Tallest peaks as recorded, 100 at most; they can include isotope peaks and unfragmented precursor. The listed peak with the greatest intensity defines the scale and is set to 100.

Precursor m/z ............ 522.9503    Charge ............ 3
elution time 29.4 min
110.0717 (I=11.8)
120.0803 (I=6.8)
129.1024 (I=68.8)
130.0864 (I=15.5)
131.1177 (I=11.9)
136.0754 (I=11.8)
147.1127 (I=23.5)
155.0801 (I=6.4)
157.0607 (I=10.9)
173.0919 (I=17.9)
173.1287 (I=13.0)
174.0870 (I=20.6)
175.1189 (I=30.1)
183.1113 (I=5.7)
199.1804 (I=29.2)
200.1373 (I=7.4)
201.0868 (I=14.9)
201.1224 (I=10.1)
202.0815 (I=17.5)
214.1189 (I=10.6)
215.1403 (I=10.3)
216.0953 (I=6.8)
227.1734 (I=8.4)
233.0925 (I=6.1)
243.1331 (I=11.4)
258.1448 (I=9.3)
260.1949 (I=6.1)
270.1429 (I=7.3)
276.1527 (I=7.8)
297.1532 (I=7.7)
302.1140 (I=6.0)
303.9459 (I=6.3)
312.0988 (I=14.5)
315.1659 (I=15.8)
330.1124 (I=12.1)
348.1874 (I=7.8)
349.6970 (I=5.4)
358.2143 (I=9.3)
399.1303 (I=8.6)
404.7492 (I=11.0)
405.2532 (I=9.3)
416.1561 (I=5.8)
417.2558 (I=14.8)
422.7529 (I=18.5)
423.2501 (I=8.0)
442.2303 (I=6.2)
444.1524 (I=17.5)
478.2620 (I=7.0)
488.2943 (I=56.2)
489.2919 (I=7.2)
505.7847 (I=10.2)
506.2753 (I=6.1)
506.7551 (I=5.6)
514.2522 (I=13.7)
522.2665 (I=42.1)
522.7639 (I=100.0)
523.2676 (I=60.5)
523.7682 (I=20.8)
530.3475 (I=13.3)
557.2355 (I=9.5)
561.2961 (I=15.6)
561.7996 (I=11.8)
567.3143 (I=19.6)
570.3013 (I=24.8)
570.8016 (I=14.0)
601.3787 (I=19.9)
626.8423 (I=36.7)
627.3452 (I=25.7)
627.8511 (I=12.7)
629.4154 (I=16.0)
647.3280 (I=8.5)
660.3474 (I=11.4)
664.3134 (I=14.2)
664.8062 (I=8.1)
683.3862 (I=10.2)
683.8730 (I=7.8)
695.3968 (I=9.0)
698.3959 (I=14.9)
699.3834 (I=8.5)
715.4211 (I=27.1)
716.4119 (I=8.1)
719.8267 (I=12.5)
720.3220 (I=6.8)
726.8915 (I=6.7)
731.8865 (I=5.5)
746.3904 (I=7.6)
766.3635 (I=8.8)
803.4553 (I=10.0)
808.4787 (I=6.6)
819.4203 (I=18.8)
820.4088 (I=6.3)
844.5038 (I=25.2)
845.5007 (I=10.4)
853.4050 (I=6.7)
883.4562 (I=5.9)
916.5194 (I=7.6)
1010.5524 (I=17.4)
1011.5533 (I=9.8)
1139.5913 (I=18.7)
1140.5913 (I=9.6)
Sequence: NSLIESDLKYKEK
Certainty: 99%
Chemical formula: C69H115N17O24; Error: -0.6 ppm; Intensity explained: 32%; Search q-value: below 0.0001; Taxon: Mus musculus; Observed mass: 1565.829 Da; Residues the ladder does not order: S6-D7, Y10-K11
Interpreted peaks: 129.1024 = y1-H2O, 626.8423 = y10 2+, 627.3452 = y10 2+ 13C, 570.3013 = y9 2+, 147.1127 = y1, 174.0870 = a2, 567.3143 = y4, 1139.5913 = y9, 202.0815 = b2, 1010.5524 = y8, 315.1659 = b3, 561.2961 = y9-H2O 2+, 130.0864 = y1-NH3, 570.8016 = y9 2+ 13C, 627.8511 = y10 2+ 13C2, 136.0754 = imm Y, 561.7996 = y9-H2O 2+ 13C, 404.7492 = y6 2+, 683.3862 = y11 2+, 505.7847 = y8 2+, 1011.5533 = y8 13C, 1140.5913 = y9 13C, 405.2532 = y6 2+ 13C, 258.1448 = y2-H2O, 695.3968 = y5, 276.1527 = y2, 297.1532 = b3-H2O, 726.8915 = y12 2+, 808.4787 = y6

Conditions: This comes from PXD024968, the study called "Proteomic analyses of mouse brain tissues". The sample derives from Mus musculus. The protease used was trypsin. The mass spectrometer used was Q Exactive HF, with HCD as the fragmentation method.